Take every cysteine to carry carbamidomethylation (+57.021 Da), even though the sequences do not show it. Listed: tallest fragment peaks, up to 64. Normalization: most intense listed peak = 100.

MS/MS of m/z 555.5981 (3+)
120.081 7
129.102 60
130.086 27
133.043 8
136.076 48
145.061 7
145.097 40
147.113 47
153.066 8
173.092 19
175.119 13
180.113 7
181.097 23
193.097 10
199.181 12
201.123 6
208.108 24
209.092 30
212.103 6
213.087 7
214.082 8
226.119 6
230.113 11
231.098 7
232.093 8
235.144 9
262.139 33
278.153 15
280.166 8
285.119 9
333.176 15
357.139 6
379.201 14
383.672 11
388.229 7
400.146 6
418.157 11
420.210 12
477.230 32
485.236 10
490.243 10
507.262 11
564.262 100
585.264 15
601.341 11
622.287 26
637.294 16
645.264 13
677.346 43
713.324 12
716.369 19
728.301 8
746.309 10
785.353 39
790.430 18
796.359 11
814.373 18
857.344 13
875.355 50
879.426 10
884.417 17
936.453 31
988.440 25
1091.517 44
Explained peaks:
m/z 147.113: y1 +K
m/z 262.139: y2 +D
m/z 333.176: y3 +A
m/z 420.210: y4 +S
m/z 477.230: y5 +G
m/z 564.262: y6 +S
m/z 677.346: y7 +I
m/z 790.430: y8 +L
m/z 485.236: b5
m/z 645.264: b6 +C
m/z 746.309: b7 +T
m/z 875.355: b8 +E
m/z 988.440: b9 +L
m/z 129.102: y1-H2O
m/z 130.086: y1-NH3
m/z 230.113: y5-H2O²⁺
m/z 728.301: b7-H2O
m/z 857.344: b8-H2O
m/z 214.082: int SGS-H2O
m/z 232.093: int SGS
m/z 357.139: int PDGS
m/z 133.043: imm(C(cam))
Candidate peptides: {"KPDGSCTELISGSADK": 0.99}
Mods: only the fixed ones; Theoretical neutral mass: 1663.7723 Da; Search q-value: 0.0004

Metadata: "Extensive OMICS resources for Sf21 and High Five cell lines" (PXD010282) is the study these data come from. The study's record names Spodoptera frugiperda and Trichoplusia ni. Experimental condition: strain: Sf21; material: cells; extract: tryptic peptides, high pH reversed-phase prefractionated; method: MaxQuant Andromeda peak list, HCD FTMS. Digestion was done with trypsin. Processing: isotope clusters collapsed and converted to charge 1; other peaks left as measured.